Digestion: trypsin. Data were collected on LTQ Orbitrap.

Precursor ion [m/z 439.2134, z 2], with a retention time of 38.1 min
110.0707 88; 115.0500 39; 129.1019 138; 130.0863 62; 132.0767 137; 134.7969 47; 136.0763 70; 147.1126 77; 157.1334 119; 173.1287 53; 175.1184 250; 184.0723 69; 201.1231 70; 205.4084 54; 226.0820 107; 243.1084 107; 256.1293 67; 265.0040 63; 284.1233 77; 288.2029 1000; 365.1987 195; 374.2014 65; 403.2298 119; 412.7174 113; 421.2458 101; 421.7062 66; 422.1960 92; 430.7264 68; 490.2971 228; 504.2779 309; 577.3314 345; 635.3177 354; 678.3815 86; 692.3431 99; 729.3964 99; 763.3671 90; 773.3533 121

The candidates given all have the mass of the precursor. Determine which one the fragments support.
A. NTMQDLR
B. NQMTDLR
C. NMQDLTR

B, which is NQMTDLR.

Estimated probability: 0.99
Labelled peaks: 175.12 [y1], 226.08 [b2-NH3], 243.11 [b2], 288.20 [y2], 403.23 [y3], 504.28 [y4], 635.32 [y5]